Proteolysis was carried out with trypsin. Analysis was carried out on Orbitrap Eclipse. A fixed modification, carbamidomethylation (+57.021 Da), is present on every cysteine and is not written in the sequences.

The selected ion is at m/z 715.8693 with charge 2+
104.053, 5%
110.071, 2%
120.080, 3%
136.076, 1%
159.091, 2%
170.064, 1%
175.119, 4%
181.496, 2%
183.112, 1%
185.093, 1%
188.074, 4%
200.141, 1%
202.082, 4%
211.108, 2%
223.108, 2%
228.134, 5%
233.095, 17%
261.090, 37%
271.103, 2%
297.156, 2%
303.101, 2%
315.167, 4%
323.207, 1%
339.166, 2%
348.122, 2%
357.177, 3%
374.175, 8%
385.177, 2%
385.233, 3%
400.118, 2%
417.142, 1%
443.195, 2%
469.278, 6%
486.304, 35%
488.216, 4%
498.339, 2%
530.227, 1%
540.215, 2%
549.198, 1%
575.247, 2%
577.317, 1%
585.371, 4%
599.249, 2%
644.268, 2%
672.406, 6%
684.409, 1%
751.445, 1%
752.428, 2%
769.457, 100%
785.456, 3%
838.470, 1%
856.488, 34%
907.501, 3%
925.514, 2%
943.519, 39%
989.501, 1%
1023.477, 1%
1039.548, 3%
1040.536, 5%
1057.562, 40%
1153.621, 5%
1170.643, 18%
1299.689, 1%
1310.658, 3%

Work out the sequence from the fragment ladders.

Since the precursor at m/z 715.8693 has charge 2+, its neutral mass is 1429.724 Da.

y series, read from the C-terminus, starting from water plus a proton (19.018):
y1 175.119: +156.101 = R
y ion 486.304: +311.185 = a stretch of undetermined residues
y ion 585.371: +99.067 = V
y ion 672.406: +87.035 = S
y ion 769.457: +97.051 = P
y ion 856.488: +87.031 = S
y ion 943.519: +87.031 = S
y ion 1057.562: +114.043 = N
y ion 1170.643: +113.081 = L/I
y ion 1299.689: +129.046 = E
Whole peptide (MH+) minus the last y ion: 131.04 = M

b series, read from the N-terminus, beginning at a proton (1.007):
b2 261.090: +260.083 = a gap (could be E + M, in either order)
b3 374.175: +113.085 = L/I
b4 488.216: +114.041 = N
b5 575.247: +87.031 = S

Sequence with mass gaps: MELNSSPSV{311.185}R. Leu and Ile weigh the same, so both are written L.

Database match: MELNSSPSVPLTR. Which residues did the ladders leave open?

PLT weighs 311.185, for the gap of 311.185.
The peptide's calculated mass is 1429.724 Da.

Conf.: confident
Annotation:
m/z 175.119: y1
m/z 486.304: y4
m/z 585.371: y5
m/z 672.406: y6
m/z 769.457: y7
m/z 385.233: y7++
m/z 856.488: y8
m/z 943.519: y9
m/z 1057.562: y10
m/z 1170.643: y11
m/z 1299.689: y12
m/z 261.090: b2
m/z 374.175: b3
m/z 488.216: b4
m/z 575.247: b5
m/z 469.278: y4-NH3
m/z 751.445: y7-H2O
m/z 752.428: y7-NH3
m/z 838.470: y8-H2O
m/z 925.514: y9-H2O
m/z 1039.548: y10-H2O
m/z 1040.536: y10-NH3
m/z 1153.621: y11-NH3
m/z 577.317: y11-NH3++
m/z 644.268: b6-H2O
m/z 233.095: a2
m/z 185.093: internal SP
m/z 200.141: internal LN-CO
m/z 202.082: internal NS
m/z 228.134: internal LN
m/z 297.156: internal LNS-H2O
m/z 315.167: internal LNS
m/z 339.166: internal ELN-H2O
m/z 357.177: internal ELN
m/z 104.053: imm M